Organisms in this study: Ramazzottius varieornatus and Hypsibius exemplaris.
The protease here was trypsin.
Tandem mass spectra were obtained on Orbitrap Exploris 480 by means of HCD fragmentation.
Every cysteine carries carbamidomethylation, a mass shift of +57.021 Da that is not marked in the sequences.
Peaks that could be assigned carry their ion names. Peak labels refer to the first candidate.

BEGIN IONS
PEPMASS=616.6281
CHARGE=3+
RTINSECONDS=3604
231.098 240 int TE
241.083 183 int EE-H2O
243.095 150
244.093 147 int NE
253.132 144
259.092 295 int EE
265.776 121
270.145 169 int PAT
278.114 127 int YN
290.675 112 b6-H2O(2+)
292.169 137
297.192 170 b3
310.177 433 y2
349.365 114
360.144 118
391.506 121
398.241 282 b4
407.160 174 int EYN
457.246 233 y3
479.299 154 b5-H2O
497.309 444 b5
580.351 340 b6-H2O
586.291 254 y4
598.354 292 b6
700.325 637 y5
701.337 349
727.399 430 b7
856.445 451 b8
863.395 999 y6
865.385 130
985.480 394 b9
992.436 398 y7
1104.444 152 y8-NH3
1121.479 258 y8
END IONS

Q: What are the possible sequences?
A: KPATVTEEEYNEFYK
Confidence: secure, 99%

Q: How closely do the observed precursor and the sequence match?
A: The mass error is 0.0 ppm, as the calculated m/z is 616.6281.

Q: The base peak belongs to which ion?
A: The ion at m/z 863.395 is y6, corresponding to the last 6 residues (YNEFYK), charge 1+.